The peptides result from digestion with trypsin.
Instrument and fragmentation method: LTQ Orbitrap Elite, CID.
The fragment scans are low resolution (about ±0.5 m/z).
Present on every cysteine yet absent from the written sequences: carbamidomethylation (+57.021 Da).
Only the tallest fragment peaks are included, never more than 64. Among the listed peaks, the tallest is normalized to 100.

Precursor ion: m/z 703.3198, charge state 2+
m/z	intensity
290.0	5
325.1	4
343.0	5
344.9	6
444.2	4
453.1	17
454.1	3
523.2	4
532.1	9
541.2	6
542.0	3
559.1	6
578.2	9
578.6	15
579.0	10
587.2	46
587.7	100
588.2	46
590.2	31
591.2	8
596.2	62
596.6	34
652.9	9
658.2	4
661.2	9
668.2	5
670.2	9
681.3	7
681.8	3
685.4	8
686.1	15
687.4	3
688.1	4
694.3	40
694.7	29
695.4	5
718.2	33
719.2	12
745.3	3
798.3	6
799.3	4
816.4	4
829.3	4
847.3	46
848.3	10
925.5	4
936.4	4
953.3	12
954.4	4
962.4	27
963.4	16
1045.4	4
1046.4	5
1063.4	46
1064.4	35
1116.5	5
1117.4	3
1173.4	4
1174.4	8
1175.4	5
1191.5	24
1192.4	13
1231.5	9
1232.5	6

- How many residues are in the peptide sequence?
  A total of 12 residues.

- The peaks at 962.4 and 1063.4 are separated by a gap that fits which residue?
  The gap amounts to 101.0; the matching residue is threonine (T) at residue mass 101.0.

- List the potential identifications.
    TLQTDEGAHYDR	very strong, 99%

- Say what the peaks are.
  y2 290.0 | y3 453.1 | y4 590.2 | y5 661.2 | y6 718.2 | y7 847.3 | y8 962.4 | y9 1063.4 | y9++ 532.1 | y10 1191.5 | y10++ 596.2 | y11++ 652.9 | b3 343.0 | b4 444.2 | b5 559.1 | b7 745.3 | b8 816.4 | b9 953.3 | b10 1116.5 | b11 1231.5 | y7-H2O 829.3 | y9-H2O 1045.4 | y9-NH3 1046.4 | y10-H2O 1173.4 | y10-NH3 1174.4 | y10-H2O++ 587.2 | b3-H2O 325.1 | b5-H2O 541.2 | b6-H2O 670.2 | b8-H2O 798.3 | b9-NH3 936.4 | parent-H2O++ 694.3 | y3 13C 454.1 | y4 13C 591.2 | y6 13C 719.2 | y7 13C 848.3 | b9 13C 954.4 | y8 13C 963.4 | y9 13C 1064.4 | b10 13C 1117.4 | y10-NH3 13C 1175.4 | y10 13C 1192.4 | b11 13C 1232.5

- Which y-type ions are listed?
  y2, y3, y4, y5, y6, y7, y8, y9, y10 and y11.

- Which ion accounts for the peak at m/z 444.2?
  mz=444.2; ion=b4; description=the first 4 residues (TLQT), charge 1+

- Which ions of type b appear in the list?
  b3, b4, b5, b7, b8, b9, b10 and b11.

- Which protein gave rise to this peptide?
  3-isopropylmalate dehydratase large subunit (leuC, B5ZTI5, Rhizobium leguminosarum), residues 267 to 278 (other genes whose proteins hold it: 1).